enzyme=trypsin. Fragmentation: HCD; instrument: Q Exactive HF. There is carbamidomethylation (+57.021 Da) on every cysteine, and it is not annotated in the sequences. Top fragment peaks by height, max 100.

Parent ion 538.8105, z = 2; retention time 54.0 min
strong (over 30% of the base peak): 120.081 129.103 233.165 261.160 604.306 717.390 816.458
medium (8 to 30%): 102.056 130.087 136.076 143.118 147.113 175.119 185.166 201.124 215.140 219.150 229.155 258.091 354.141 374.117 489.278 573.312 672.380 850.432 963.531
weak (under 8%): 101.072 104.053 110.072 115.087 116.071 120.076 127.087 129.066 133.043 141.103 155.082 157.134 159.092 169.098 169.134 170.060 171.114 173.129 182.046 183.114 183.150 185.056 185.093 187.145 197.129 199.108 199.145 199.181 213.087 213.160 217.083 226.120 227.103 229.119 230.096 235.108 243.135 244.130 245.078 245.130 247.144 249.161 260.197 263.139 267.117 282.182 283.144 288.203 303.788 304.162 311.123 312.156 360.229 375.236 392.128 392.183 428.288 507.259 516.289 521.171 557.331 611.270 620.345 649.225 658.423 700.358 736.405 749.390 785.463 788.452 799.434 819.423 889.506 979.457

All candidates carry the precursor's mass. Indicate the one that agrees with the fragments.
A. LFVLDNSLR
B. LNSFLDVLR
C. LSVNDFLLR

Option A, LFVLDNSLR.

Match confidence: 99%
What each peak is: 175.12 (y1) | 288.20 (y2) | 375.24 (y3) | 489.28 (y4) | 604.31 (y5) | 717.39 (y6) | 816.46 (y7) | 963.53 (y8) | 261.16 (b2) | 360.23 (b3) | 700.36 (y6-NH3) | 799.43 (y7-NH3) | 233.17 (a2) | 173.13 (internal-SL-CO) | 183.11 (internal-SL-H2O) | 185.17 (internal-VL-CO) | 201.12 (internal-SL) | 213.16 (internal-VL) | 219.15 (internal-FV-CO) | 229.12 (internal-LD) | 247.14 (internal-FV) | 120.08 (Imm-F)